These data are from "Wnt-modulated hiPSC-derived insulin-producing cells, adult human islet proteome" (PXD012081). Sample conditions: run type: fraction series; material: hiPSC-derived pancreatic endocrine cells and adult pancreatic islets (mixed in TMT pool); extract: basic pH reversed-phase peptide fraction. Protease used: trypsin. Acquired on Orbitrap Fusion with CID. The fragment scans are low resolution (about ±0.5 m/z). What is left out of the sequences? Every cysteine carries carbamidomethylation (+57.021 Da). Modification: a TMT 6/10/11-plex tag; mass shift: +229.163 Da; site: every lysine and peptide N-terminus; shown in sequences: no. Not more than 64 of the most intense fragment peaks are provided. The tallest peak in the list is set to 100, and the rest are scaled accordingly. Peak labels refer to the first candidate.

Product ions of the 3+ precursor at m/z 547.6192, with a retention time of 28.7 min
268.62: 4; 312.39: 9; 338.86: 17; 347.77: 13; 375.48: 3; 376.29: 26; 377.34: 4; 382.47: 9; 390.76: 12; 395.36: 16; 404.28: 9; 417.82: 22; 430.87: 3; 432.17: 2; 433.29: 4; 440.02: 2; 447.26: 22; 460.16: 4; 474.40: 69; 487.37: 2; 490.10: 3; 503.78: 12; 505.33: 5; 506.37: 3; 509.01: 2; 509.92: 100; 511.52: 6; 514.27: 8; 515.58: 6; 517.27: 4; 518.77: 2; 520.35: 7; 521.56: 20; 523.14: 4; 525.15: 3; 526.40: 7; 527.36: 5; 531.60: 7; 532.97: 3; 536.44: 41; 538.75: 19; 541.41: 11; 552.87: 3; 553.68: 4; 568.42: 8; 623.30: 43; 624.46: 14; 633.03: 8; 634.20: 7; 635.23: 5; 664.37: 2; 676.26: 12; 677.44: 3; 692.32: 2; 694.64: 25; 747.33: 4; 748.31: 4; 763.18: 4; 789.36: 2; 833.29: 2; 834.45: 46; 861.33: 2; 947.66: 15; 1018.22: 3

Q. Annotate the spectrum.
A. 376.29 = y1, 536.44 = y2, 623.30 = y3, 312.39 = y3(2+), 694.64 = y4, 347.77 = y4(2+), 404.28 = y5(2+), 440.02 = y6(2+), 532.97 = y8(2+), 692.32 = b4, 382.47 = b5(2+), 834.45 = b6, 417.82 = b6(2+), 947.66 = b7, 474.40 = b7(2+), 509.92 = b8(2+), 395.36 = y5-H2O(2+), 377.34 = y1 M+1, 624.46 = y3 M+1

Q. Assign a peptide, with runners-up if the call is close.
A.
1. AEM[Oxidation]DAAIASCK | very high, 99%

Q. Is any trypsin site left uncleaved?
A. Missed cleavages: none.

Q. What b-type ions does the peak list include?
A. b4, b5, b6, b7 and b8.

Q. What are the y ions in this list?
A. y1, y2, y3, y4, y5, y6 and y8.